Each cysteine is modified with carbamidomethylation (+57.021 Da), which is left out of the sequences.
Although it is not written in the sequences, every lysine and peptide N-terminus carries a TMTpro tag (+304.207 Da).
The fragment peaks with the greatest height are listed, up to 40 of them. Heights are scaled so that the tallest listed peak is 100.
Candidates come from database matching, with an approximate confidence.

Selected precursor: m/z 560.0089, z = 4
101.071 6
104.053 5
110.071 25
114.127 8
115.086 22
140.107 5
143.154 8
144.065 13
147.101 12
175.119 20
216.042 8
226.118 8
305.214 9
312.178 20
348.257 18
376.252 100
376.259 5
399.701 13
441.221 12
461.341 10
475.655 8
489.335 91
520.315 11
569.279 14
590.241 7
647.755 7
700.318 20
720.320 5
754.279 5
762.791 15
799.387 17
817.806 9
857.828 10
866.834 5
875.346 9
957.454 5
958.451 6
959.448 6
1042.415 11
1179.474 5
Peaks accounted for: 101.071: immonium Q, 104.053: immonium M, 110.071: immonium H, 175.119: y1, 216.042: immonium Y(ph), 226.118: int(PQ), 305.214: cleaved tag, 312.178: y2, 348.257: a1, 376.252: b1, 441.221: y3, 461.341: a2, 489.335: b2, 569.279: y4, 590.241: y8++, 647.755: y9++, 700.318: y5, 799.387: y6, 817.806: y12-NH3++, 1042.415: y7, 1179.474: y8
Peptide call: ALPQNDDHY(+79.97)VMQEHR (99%)
Modified residues: phosphorylation on Y9; Elemental formula: C86[13C]7H143N26[15N]2O32PS; Calculated mass: 2236.0057 Da; Error: +0.4 ppm; Share of listed intensity explained: 71%; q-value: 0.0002

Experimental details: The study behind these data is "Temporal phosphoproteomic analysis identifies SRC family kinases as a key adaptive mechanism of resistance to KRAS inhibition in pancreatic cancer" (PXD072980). Taxon: Homo sapiens. The peptides come from proteins digested with trypsin. MS/MS on Orbitrap Exploris 480, fragmentation by HCD.